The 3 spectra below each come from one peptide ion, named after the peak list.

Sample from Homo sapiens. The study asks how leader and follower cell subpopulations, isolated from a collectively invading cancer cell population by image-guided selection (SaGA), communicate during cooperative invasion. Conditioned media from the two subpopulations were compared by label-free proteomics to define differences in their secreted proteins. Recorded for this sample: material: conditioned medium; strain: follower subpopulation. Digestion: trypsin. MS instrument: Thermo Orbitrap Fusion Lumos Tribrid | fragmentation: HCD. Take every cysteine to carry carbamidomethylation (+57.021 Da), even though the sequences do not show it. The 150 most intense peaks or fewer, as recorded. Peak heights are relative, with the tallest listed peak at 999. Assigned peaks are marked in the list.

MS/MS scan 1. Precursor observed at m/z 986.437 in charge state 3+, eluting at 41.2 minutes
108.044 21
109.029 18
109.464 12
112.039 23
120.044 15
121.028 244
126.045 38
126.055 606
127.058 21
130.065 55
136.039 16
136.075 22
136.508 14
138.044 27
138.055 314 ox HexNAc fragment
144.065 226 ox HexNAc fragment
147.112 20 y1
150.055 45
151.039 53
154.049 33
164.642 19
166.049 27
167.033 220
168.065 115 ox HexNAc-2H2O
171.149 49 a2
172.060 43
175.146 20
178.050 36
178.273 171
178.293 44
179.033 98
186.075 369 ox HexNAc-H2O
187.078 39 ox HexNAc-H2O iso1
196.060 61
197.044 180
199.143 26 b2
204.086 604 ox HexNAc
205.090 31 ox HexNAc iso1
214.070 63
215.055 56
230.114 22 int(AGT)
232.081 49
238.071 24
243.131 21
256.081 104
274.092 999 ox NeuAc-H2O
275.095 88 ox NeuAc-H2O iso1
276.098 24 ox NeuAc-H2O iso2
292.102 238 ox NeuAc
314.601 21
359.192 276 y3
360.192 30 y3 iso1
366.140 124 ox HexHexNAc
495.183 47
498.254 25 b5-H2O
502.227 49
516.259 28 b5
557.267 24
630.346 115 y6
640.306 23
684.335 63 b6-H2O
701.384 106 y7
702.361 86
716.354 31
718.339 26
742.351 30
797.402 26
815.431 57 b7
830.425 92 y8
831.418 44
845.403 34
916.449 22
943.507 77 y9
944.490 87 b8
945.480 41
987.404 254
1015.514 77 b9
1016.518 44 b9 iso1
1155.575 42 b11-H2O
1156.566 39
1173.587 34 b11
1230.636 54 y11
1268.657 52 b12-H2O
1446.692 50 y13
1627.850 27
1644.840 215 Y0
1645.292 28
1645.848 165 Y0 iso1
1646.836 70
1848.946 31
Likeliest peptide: VVTDTWLEAGTIPDK plus O-linked sugar of composition HexNAc2Hex2NeuAc2 (+1312.455 Da), site not determined (probable)

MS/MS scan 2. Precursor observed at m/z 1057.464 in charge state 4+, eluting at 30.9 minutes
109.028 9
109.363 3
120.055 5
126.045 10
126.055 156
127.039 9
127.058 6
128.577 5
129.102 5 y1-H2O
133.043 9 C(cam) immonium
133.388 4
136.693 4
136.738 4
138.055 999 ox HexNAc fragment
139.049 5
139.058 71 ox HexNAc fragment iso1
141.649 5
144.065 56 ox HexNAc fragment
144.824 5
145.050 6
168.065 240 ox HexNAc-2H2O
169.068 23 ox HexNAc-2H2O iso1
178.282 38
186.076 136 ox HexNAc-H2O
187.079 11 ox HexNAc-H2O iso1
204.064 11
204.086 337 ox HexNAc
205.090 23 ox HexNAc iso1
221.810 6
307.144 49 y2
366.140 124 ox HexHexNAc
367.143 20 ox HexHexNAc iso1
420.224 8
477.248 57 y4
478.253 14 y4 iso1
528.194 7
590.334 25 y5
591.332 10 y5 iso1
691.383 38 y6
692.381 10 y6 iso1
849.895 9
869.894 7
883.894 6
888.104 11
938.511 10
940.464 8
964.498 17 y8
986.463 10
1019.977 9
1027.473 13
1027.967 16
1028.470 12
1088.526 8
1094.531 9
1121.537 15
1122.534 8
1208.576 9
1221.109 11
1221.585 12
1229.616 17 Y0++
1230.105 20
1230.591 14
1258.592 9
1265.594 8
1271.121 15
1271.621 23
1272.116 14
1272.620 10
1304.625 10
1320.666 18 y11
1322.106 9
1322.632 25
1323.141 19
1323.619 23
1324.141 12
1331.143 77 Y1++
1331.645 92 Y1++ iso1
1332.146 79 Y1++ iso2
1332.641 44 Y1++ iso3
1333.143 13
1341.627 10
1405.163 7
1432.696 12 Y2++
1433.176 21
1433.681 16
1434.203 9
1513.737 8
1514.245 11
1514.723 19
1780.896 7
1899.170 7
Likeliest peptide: RLNLTHCQDINECLTLGLCK with an N-glycan of about 1769 Da, composition not settled (probable)

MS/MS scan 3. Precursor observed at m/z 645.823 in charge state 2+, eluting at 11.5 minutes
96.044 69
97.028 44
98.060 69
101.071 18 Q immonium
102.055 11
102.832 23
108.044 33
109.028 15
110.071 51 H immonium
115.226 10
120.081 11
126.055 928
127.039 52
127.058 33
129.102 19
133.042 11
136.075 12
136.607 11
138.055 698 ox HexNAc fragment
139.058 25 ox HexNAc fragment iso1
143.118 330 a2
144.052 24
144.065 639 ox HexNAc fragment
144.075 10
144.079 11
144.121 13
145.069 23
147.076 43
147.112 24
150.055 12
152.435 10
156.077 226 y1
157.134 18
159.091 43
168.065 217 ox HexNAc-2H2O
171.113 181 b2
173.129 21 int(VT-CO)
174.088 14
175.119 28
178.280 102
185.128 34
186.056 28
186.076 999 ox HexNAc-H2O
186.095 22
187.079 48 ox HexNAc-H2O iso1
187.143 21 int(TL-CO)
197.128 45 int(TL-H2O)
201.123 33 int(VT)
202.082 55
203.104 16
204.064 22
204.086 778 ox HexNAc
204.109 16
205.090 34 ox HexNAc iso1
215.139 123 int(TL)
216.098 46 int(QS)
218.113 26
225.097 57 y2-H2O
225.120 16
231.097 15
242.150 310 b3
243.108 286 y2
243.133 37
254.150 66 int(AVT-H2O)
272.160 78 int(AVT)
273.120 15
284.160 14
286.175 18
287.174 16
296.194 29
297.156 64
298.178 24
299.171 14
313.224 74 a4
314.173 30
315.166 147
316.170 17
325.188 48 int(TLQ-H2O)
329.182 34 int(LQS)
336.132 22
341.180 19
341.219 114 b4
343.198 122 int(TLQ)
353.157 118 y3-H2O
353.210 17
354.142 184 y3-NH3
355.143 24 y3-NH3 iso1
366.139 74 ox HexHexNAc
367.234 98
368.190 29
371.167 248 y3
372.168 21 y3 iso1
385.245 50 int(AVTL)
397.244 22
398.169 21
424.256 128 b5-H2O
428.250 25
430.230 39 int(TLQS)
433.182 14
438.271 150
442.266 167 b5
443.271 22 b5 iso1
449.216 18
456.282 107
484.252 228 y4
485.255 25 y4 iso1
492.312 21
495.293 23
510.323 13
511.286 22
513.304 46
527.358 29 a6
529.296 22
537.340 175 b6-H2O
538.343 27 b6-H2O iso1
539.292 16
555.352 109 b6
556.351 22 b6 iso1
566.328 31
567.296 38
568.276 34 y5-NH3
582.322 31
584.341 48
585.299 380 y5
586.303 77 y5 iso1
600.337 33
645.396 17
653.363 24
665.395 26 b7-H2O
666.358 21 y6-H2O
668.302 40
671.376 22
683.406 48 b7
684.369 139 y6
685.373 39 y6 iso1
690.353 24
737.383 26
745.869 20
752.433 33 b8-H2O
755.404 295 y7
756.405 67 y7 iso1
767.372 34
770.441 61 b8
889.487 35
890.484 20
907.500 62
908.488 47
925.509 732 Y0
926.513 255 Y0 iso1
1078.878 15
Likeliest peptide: AVAVTLQSH plus O-linked sugar of composition HexNAc1Hex1 (+365.132 Da), site not determined (probable)